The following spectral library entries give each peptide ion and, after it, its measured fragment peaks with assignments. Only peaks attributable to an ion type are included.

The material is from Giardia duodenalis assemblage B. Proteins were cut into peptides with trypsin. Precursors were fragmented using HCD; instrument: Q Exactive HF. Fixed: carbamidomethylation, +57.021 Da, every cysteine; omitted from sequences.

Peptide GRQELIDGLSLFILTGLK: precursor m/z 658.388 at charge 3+
147.113, 29 y1
201.123, 17 y4-NH3^2+
233.165, 24 int. LF-CO
243.134, 8 int. EL
261.159, 17 int. LF
286.138, 8 int. IDG
317.219, 26 y3
348.192, 8 int. SLF
418.266, 47 y4
471.230, 25 b4
531.352, 44 y5
584.317, 39 b5
644.439, 42 y6
697.398, 29 b6
791.503, 100 y7
812.427, 27 b7
869.445, 63 b8
904.585, 23 y8
991.615, 56 y9
1051.552, 33 b10-H2O
1069.567, 20 b10
1182.639, 9 b11
1276.750, 8 y12
Confidence: 99%

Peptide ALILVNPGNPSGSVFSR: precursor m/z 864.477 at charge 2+
157.133, 7 a2
175.118, 5 y1
185.129, 28 b2
185.165, 5 int. LV-CO
199.181, 5 int. LI-CO
213.160, 8 int. LV
227.175, 11 int. LI
269.124, 6 int. NPG
298.212, 70 b3
326.245, 5 int. ILV
327.202, 4 int. LVN
383.302, 7 a4
409.221, 5 y3
411.296, 33 b4
482.374, 4 a5
510.365, 10 b5
552.775, 12 y11^2+
609.795, 4 y12^2+
836.425, 42 y8
950.466, 5 y9
1007.492, 10 y10
1104.543, 100 y11
1200.577, 4 y12-H2O
1201.561, 6 y12-NH3
1218.586, 60 y12
1317.654, 23 y13
1430.738, 9 y14
Confidence: 99%

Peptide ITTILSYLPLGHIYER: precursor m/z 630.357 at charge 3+
136.076, 27 Imm-Y
175.120, 10 y1
183.149, 11 int. LP-CO
187.144, 42 a2
197.129, 16 b2-H2O
199.181, 5 int. IL-CO
201.124, 6 int. LS
211.145, 8 int. LP
215.139, 27 b2
223.108, 9 int. SY-CO
227.176, 5 int. IL
251.103, 14 int. SY
298.176, 30 b3-H2O
316.188, 4 b3
346.176, 17 int. LSY-H2O
364.186, 13 int. LSY
387.699, 4 y6^2+
411.263, 6 b4-H2O
467.227, 6 y3
492.766, 42 y8^2+
549.310, 10 y9^2+
580.308, 6 y4
674.360, 9 y11^2+
717.373, 6 y5
730.898, 10 y12^2+
774.387, 19 y6
887.470, 5 y7
984.526, 100 y8
1097.607, 12 y9
1260.662, 5 y10
1347.701, 10 y11
1460.771, 5 y12
Confidence: 85%
Runners-up: ITTLLSYLPLGHIYER - 15%

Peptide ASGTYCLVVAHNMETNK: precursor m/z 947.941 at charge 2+
136.075, 22 Imm-Y
147.112, 20 y1
159.076, 15 b2
198.088, 12 b3-H2O
261.156, 32 y2
299.135, 23 b4-H2O
317.145, 20 b4
324.101, 13 int. YC
362.201, 32 y3
373.190, 12 int. CLV
462.198, 23 b5-H2O
491.247, 13 y4
708.349, 18 y12^2+
735.312, 16 b7-H2O
736.325, 43 y6
753.320, 16 b7
834.383, 14 b8-H2O
852.394, 13 b8
873.388, 58 y7
939.440, 12 precursor-NH3^2+
944.423, 89 y8
1026.469, 12 y9-NH3
1043.491, 100 y9
1142.560, 66 y10
1255.643, 36 y11
1415.671, 44 y12
1533.688, 13 b14
1578.751, 13 y13
Confidence: 99%

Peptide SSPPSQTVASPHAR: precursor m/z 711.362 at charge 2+
110.072, 2 Imm-H
158.092, 3 y1-NH3
159.077, 2 int. AS
175.119, 6 y1
185.093, 2 int. SP
195.113, 1 int. PP
254.115, 3 b3-H2O
282.145, 3 int. SPP
410.204, 3 int. PPSQ
480.267, 7 y4
567.303, 6 y5
575.800, 4 y11^2+
615.323, 5 y12-H2O^2+
624.328, 100 y12^2+
638.337, 9 y6
737.405, 5 y7
838.448, 8 y8
966.505, 3 y9
1053.543, 4 y10
1150.591, 14 y11
Confidence: 99%